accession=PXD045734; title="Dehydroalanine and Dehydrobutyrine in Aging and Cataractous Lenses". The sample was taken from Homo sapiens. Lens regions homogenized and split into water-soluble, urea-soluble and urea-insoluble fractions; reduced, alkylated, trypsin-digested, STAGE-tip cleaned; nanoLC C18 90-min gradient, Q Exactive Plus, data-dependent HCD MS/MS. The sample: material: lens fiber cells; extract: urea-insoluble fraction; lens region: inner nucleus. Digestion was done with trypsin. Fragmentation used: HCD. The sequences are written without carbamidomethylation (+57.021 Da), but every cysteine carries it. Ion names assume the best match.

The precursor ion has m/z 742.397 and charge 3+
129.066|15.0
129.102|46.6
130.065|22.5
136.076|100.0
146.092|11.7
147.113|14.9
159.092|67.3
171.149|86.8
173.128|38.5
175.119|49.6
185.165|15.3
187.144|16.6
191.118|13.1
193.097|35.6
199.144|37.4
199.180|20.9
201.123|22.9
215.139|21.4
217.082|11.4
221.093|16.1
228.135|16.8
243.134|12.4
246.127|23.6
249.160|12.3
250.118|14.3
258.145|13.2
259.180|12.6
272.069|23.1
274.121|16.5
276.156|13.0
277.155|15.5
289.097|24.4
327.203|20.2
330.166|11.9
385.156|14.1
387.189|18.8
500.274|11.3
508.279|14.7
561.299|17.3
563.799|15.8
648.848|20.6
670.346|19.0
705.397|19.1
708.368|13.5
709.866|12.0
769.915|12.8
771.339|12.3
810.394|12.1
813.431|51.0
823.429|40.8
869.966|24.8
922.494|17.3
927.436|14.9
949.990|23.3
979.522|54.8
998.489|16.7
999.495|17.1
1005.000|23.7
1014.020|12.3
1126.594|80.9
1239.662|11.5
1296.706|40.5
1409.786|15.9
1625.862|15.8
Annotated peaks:
mz,ion
147.11,y1
276.16,y2
561.30,y4
823.43,y6
922.49,y7
979.52,y8
1126.59,y9
563.80,y9 2+
1239.66,y10
1296.71,y11
648.85,y11 2+
1409.79,y12
705.40,y12 2+
769.92,y13 2+
1625.86,y14
813.43,y14 2+
869.97,y15 2+
949.99,y16 2+
1014.02,y17 2+
199.14,b2
327.20,b3
129.10,y1-H2O
258.15,y2-H2O
387.19,y3-H2O
1005.00,y17-H2O 2+
171.15,a2
173.13,int IS-CO
201.12,int IS
215.14,int EL-CO
217.08,int SE
228.14,int VQ
243.13,int EL
246.13,int CI-CO
274.12,int CI
289.10,int QC
330.17,int ISE
136.08,Y immonium
ID: VVQCISELGIFGVYVRQ[Deamidated]EK
Estimated confidence: 99%
Other contenders: none
Theoretical neutral mass: 2224.1562 Da
Matched intensity: 67%
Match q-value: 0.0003
Taxon: Homo sapiens
Precursor neutral mass: 2224.169 Da